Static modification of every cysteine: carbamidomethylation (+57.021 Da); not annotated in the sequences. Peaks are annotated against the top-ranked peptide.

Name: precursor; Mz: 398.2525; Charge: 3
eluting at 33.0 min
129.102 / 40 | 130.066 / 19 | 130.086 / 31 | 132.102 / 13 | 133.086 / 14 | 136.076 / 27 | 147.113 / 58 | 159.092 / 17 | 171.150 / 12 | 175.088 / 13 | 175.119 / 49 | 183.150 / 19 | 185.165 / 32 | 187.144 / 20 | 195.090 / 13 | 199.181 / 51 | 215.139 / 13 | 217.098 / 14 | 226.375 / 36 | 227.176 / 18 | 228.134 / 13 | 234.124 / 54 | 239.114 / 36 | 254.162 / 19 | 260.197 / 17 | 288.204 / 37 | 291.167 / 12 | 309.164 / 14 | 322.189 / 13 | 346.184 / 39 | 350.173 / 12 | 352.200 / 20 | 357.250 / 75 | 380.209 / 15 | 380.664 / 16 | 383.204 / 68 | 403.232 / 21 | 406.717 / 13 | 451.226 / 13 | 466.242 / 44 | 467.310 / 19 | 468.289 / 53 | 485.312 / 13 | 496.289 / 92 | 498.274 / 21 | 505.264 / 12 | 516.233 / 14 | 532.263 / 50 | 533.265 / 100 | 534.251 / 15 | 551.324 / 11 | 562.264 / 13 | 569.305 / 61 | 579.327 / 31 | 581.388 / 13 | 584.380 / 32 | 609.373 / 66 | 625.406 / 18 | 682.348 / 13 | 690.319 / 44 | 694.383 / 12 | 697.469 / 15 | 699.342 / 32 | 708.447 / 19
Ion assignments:
- y1, 147.113
- y2, 260.197
- y3, 357.250
- y4, 485.312
- y5, 584.380
- y6, 697.469
- b2, 254.162
- b3, 383.204
- b4, 496.289
- b5, 609.373
- b6, 708.447
- y1-H2O, 129.102
- y1-NH3, 130.086
- y4-NH3, 468.289
Ranking:
  RPEILVQPLK: 0.99
Formula: C55H97N15O14; Precursor mass error: +1.4 ppm; Explained intensity: 33%; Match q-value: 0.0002; Source protein: MAGUK p55 subfamily member 7 (MPP7, Q5T2T1); Measured neutral mass: 1191.736 Da

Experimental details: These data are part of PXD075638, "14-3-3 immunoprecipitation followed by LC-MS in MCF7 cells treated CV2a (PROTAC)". The sample was taken from Homo sapiens. The proteins underwent trypsin digestion. Fragment spectra were generated by HCD and measured on Orbitrap Exploris 480.